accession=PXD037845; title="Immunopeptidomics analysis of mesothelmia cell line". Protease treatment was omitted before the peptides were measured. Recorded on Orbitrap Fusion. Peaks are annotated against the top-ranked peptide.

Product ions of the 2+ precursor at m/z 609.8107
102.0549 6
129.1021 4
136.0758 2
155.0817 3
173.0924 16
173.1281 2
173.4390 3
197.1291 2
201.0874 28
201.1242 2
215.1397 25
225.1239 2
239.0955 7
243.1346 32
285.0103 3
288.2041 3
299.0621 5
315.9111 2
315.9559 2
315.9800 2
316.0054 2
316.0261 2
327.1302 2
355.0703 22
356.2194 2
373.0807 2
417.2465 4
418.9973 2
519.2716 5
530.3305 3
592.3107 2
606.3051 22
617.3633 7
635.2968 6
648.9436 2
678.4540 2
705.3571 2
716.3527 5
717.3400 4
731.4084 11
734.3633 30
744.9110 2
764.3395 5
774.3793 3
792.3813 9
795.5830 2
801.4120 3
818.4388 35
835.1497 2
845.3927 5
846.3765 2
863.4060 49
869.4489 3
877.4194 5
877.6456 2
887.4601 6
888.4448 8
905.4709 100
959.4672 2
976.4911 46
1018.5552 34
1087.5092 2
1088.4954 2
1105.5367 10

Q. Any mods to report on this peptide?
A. Negative.

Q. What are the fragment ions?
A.
* 519.2716 = y4
* 606.3051 = y5
* 734.3633 = y6
* 863.4060 = y7
* 976.4911 = y8
* 1105.5367 = y9
* 243.1346 = b2
* 356.2194 = b3
* 716.3527 = y6-H2O
* 717.3400 = y6-NH3
* 845.3927 = y7-H2O
* 846.3765 = y7-NH3
* 959.4672 = y8-NH3
* 225.1239 = b2-H2O
* 215.1397 = a2
* 102.0549 = immonium E

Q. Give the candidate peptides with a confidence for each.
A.
1) LEIEQSMNRV: 99%

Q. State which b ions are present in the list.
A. b2 and b3.

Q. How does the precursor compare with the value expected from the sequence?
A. The m/z calculates to 609.8110, so the error is -0.5 ppm.